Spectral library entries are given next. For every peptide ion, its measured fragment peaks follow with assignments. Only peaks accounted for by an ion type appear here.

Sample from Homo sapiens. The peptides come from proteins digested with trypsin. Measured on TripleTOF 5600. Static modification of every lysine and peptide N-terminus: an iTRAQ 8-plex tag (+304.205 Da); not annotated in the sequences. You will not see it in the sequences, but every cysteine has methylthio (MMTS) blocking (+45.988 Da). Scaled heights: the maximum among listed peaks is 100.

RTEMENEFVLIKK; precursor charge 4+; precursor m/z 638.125
102.055	10	immonium E
451.314	100	y1
555.390	14	y4++
674.381	13	b3-NH3
691.407	12	b3
951.491	19	b5
1065.531	47	b6
1166.581	26	a7
1194.574	25	b7
1275.243	49	precursor++
1341.645	42	b8
1440.701	15	b9
1553.814	10	b10
ID confidence: high

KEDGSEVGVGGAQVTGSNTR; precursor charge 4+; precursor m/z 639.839
157.097	8	internal-VG
158.094	6	y1-NH3
175.118	16	y1
186.088	5	internal-GGA
200.103	10	internal-AQ
276.169	6	y2
305.212	8	whole tag
369.260	5	b1++
433.782	7	b2++
477.242	15	y4
534.263	69	y5
618.280	8	y6-NH3
635.311	100	y6
677.384	14	b7++
734.375	49	y7
755.424	9	b9++
844.429	7	y8-H2O
862.439	10	y8
911.999	6	b13++
1254.685	26	b6
1410.771	30	b8
1623.884	12	b11
ID confidence: high

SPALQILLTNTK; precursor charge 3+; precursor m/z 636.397
242.147	15	internal-LQ
392.249	30	b1
410.237	24	internal-PALQ
451.317	50	y1
542.320	10	b3-H2O
552.352	15	y2
560.334	100	b3
673.411	30	b4
767.450	20	y4
801.471	57	b5
880.534	10	y5
ID confidence: high

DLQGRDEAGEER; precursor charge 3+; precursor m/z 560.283
102.055	10	immonium E
112.087	7	immonium R-NH3
158.094	14	y1-NH3
175.118	56	y1
187.070	6	internal-GE
304.161	61	y2
420.234	65	b1
490.227	12	y4
495.270	5	b6++
533.319	13	b2
688.329	15	b10++
690.310	19	y6
752.860	6	b11++
805.344	6	y7
1001.427	5	y9-NH3
1129.498	3	y10-NH3
1259.617	18	y11
1678.829	100	precursor
ID confidence: high